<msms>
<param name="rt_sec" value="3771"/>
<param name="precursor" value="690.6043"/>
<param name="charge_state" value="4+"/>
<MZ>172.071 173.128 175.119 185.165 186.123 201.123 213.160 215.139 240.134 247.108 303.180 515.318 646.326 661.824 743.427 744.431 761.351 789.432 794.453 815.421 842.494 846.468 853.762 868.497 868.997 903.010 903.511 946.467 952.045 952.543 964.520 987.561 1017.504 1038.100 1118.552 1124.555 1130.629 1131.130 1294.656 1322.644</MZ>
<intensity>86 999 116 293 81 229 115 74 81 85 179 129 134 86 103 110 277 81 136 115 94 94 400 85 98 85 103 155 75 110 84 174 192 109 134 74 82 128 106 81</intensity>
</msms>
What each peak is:
- 173.13: a2
- 853.76: y21+++
- 761.35: y6
- 201.12: b2
- 1017.50: y8
- 303.18: y2
- 946.47: y7
- 1118.55: y9
- 646.33: y5
- 175.12: y1
- 815.42: y20+++
- 661.82: y11++
- 1322.64: y11
ID: TVDGYLLRVFC[Carbamidomethyl]IGFTAK[Carbamidomethyl]DQQSQR (possible)

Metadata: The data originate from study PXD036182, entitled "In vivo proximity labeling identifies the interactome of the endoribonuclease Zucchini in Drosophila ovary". The sample was sourced from Drosophila melanogaster. Sample details: material: ovary; genotype: transgenic Zucchini-TurboID; treatment: bait: Zucchini-TurboID; extract: streptavidin-enriched biotinylated peptides. The proteins were cleaved with trypsin. The mass spectrometer used was Orbitrap Eclipse, with HCD as the fragmentation method.